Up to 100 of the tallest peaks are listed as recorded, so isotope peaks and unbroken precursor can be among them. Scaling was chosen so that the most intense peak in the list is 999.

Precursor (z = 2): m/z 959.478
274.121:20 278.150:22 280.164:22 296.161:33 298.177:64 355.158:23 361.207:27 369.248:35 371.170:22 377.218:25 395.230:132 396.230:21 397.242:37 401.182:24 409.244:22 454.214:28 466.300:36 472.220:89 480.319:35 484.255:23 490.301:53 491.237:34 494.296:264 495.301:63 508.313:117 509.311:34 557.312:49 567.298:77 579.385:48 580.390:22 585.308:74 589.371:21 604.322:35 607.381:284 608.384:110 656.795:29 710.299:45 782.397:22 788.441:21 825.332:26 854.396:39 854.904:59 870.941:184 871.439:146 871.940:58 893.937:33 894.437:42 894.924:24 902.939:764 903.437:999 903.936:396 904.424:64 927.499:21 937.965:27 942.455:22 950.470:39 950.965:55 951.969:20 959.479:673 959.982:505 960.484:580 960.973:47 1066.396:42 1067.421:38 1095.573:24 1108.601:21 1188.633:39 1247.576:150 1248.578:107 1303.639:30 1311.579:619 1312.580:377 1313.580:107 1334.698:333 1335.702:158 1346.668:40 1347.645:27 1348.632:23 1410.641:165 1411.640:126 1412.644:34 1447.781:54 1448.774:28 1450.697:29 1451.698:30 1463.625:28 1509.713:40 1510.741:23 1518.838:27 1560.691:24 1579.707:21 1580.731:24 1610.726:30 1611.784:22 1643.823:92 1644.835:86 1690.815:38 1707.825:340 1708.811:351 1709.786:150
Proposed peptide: IPPTVVPFLEDM(ox)SDDVK, 99%
Elemental formula: C86H136N18O29S
Calculated monoisotopic mass: 1916.9441 Da
Cleavages seen: 8 of 16
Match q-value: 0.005
Organism: Myxococcus xanthus
Precursor neutral mass: 1916.941 Da
Order taken from the database: P3-T4, P7-E10, M12-D14, D15-K17
Annotated peaks:
* 361.207 = y3
* 710.299 = y6
* 825.332 = y7
* 1311.579 = y11
* 1410.641 = y12
* 1509.713 = y13
* 1707.825 = y15
* 854.396 = y15 2+
* 902.939 = y16 2+
* 409.244 = b4
* 508.313 = b5
* 607.381 = b6
* 1247.576 = y11-CH4SO
* 1643.823 = y15-CH4SO
* 870.941 = y16-CH4SO 2+
* 893.937 = y16-H2O 2+
* 894.437 = y16-NH3 2+
* 490.301 = b5-H2O
* 589.371 = b6-H2O
* 480.319 = a5
* 579.385 = a6
* 950.470 = prec-H2O 2+
* 950.965 = prec-NH3 2+
* 959.479 = prec 2+
* 278.150 = internal PPT-H2O
* 280.164 = internal PTV-H2O
* 296.161 = internal PPT
* 298.177 = internal PTV
* 395.230 = internal PPTV
* 397.242 = internal PTVV
* 494.296 = internal PPTVV
* 396.230 = internal PPTV M+1
* 495.301 = internal PPTVV M+1
* 580.390 = a6 M+1
* 608.384 = b6 M+1
* 854.904 = y15 2+ M+1
* 871.439 = y16-CH4SO 2+ M+1
* 871.940 = y16-CH4SO 2+ M+2
* 903.437 = y16 2+ M+1
* 903.936 = y16 2+ M+2
* 959.982 = prec 2+ M+1
* 960.484 = prec 2+ M+2
* 1248.578 = y11-CH4SO M+1
* 1312.580 = y11 M+1
* 1313.580 = y11 M+2
* 1411.640 = y12 M+1
* 1412.644 = y12 M+2
* 1644.835 = y15-CH4SO M+1

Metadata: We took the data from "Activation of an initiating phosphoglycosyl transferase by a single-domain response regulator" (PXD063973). The sample material stems from Myxococcus xanthus DK 1622. Sample conditions: strain: DK1622 background; material: cells. Peptides were produced with trypsin as the protease. Setup: Orbitrap Exploris 480, HCD.